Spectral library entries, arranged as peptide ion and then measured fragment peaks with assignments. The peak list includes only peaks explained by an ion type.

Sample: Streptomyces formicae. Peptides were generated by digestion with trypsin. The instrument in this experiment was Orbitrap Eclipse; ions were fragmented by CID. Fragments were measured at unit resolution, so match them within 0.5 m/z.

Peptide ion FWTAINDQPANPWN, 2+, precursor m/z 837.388
- [416.23, 502] y3
- [530.18, 87] y4
- [591.32, 53] a5
- [619.32, 195] b5
- [698.30, 1000] y6
- [733.33, 68] b6
- [826.22, 52] y7
- [923.42, 48] y8-H2O
- [941.34, 89] y8
- [958.31, 72] b8-H2O
- [959.41, 159] b8-NH3
- [976.42, 871] b8
- [977.37, 89] b8 isotope
- [1055.42, 475] y9
- [1144.51, 148] b10
- [1168.38, 104] y10
- [1240.55, 46] b11-H2O
- [1241.51, 114] b11-NH3
- [1258.51, 925] b11
Reliability: very strong, 99%

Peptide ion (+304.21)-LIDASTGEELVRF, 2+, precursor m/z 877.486
- [390.33, 98] a1
- [418.30, 270] b1
- [531.39, 154] b2
- [534.37, 139] y4
- [646.40, 684] b3
- [663.33, 183] y5
- [794.94, 199] b12^2+
- [804.44, 158] b5
- [849.36, 126] y7
- [868.57, 214] p-H2O^2+
- [1037.49, 102] y9
- [1091.46, 218] b8 or y10-NH3
- [1108.52, 1000] y10
- [1109.52, 161] y10 isotope
- [1220.58, 177] b9
- [1223.53, 369] y11
- [1336.68, 612] y12
- [1337.73, 94] y12 isotope
Reliability: very strong, 99%